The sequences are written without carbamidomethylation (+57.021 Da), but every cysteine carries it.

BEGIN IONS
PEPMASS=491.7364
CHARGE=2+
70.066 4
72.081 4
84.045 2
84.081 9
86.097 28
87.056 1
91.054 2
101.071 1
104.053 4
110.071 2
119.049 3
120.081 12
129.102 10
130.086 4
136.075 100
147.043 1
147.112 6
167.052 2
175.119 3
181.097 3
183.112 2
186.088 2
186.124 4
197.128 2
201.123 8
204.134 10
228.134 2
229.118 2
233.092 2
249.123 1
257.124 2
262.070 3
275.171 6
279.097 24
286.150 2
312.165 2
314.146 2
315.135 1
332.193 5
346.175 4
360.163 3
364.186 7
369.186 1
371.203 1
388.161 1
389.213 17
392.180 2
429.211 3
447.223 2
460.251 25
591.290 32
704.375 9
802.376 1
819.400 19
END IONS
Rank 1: YN[Deamidated]LMAGGAGK
Confidence: confident, 99%
Could also be: -
Modified residues: deamidation on N2
Matched intensity: 83%
Bonds covered: 9 of 9
Neutral mass: 981.458 Da
Peak assignments: 84.08 -> Imm-K-NH3 | 86.10 -> Imm-L/I | 104.05 -> Imm-M | 129.10 -> y1-H2O | 130.09 -> y1-NH3 | 136.08 -> Imm-Y | 147.11 -> y1 | 186.09 -> int(AGG) | 186.12 -> y2-H2O | 201.12 -> int(N[Deamidated]L-CO) | 204.13 -> y2 | 229.12 -> int(N[Deamidated]L) | 257.12 -> int(AGGA) | 262.07 -> b2-NH3 | 275.17 -> y3 | 279.10 -> b2 | 332.19 -> y4 | 360.16 -> int(N[Deamidated]LM) | 364.19 -> a3 | 389.21 -> y5 | 392.18 -> b3 | 460.25 -> y6 | 591.29 -> y7 | 704.38 -> y8 | 802.38 -> y9-NH3 | 819.40 -> y9

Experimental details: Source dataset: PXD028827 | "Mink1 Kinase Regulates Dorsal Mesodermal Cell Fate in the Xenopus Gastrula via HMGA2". Species: Xenopus tropicalis. Recorded for this sample: material: whole embryo lysate, soluble fraction; genotype: wild type; treatment: uninjected control; time: stage 12. The experiment used LTQ Orbitrap Elite as its mass spectrometer.